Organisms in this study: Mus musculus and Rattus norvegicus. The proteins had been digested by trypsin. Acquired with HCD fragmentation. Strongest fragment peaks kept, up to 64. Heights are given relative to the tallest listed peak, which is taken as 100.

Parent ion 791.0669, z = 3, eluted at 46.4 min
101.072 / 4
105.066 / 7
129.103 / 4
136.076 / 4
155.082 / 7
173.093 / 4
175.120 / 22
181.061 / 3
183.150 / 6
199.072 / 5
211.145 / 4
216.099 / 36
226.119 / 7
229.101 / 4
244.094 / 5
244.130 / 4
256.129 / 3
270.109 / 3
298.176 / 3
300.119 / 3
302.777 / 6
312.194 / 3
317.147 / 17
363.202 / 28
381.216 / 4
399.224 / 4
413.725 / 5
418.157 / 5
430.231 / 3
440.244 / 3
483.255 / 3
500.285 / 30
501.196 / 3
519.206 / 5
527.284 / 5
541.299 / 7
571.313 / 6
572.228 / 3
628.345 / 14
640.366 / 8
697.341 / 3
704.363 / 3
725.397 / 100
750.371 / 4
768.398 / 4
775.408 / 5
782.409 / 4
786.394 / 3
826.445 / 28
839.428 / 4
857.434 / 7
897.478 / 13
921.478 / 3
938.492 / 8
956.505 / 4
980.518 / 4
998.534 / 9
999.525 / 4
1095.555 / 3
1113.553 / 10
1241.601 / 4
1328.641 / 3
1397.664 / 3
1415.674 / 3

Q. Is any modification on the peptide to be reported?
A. Modifications to report: none.

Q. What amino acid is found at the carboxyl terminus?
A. R, that is, arginine.

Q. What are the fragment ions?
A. y1 +R = 175.120, y4 +PLD = 500.285, y5 +A = 571.313, y6 +G = 628.345, y7 +P = 725.397, y7++ = 363.202, y8 +T = 826.445, y8++ = 413.725, y9 +A = 897.478, y10 +T = 998.534, y11 +D = 1113.553, y12 +Q = 1241.601, y13 +S = 1328.641, y14 +S = 1415.674, b2 +SQ = 216.099, b3 +T = 317.147, b5 +PL = 527.284, b8 +STA = 786.394, b9 +A = 857.434, b10 +V = 956.505, y4-NH3 = 483.255, y9-H2O++ = 440.244, y10-H2O = 980.518, y11-H2O = 1095.555, y14-H2O = 1397.664, b2-NH3 = 199.072, b3-NH3 = 300.119, b7-H2O = 697.341, b8-H2O = 768.398, b9-H2O = 839.428, b10-H2O = 938.492, PG internal = 155.082, TA internal = 173.093, PL-CO internal = 183.150, PL internal = 211.145, PGA internal = 226.119, QD internal = 244.094, TAA internal = 244.130, TPG internal = 256.129, PLS internal = 298.176, TPL internal = 312.194, TPLS internal = 399.224, SSQD internal = 418.157, PLSTAA internal = 541.299, Q immonium = 101.072

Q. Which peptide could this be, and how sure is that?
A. SQTPLSTAAVSSQDTATPGAPLDR
Confidence in the match: very strong, 99%
Could also be: -

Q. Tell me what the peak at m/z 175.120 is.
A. mz=175.120; ion=y1; description=the last residue (R), charge 1+

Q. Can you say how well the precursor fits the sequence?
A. That is an error of +5.3 ppm, since the calculated m/z is 791.0627.

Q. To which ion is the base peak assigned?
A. That's y7 at m/z 725.397, in other words the last 7 residues (PGAPLDR), charge 1+.